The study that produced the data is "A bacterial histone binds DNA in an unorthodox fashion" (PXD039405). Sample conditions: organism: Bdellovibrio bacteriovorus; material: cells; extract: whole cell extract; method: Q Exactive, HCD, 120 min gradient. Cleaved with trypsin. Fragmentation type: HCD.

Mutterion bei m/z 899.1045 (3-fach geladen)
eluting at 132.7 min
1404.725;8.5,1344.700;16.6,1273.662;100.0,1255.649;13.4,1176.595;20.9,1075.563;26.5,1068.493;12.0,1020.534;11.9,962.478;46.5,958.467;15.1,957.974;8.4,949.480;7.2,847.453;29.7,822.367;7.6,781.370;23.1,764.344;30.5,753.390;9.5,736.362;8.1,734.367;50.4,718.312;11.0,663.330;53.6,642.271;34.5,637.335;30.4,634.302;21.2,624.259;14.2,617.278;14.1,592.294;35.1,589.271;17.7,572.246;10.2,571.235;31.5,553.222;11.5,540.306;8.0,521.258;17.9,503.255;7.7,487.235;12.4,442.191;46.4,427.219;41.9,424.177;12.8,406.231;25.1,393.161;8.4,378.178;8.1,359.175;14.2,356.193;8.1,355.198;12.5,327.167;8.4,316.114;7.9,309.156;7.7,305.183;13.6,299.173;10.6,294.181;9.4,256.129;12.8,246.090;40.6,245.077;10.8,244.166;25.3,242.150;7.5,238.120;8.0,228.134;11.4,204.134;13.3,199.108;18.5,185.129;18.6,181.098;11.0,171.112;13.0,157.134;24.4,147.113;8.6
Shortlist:
* MNIQFFPGTADEAPTLDLAAADTTGK (very high)
Modified residues: none; Calculated mass: 2694.2847 Da; Error: +2.6 ppm; Share of listed intensity explained: 76%; Bond coverage: 18 of 25; From protein: Putative signal peptide protein containing LysM motif (Bd2473, Q6MKC8); Measured neutral mass: 2694.292 Da; Residues whose order the peaks leave open: M1-N2, P7-E12, P14-T15
Ion assignments: 1273.662 is y13 | 663.330 is y7 | 734.367 is y8 | 962.478 is y10 | 442.191 is int. PGTAD | 427.219 is int. PTLD | 246.090 is b2 | 592.294 is y6 | 571.235 is int. PGTADE | 764.344 is b6-NH3 | 637.335 is y13++ | 847.453 is y9 | 1075.563 is y11 | 406.231 is y4 | 157.134 is int. LA-CO | 781.370 is b6 | 634.302 is b5 | 185.129 is int. LA | 199.108 is int. PT | 521.258 is y5 | 1344.700 is y14 | 359.175 is b3 | 617.278 is b5-NH3 | 305.183 is y3 | 1255.649 is y13-H2O | 204.134 is y2 | 171.112 is int. PT-CO | 256.129 is int. PGT | 487.235 is b4 | 228.134 is int. NI | 181.098 is int. PT-H2O | 245.077 is int. DE | 147.113 is y1 | 957.974 is y20++ | 327.167 is int. PGTA | 356.193 is int. NIQ | 540.306 is int. PTLDL | 238.120 is int. PGT-H2O | 316.114 is int. ADE | 242.150 is int. IQ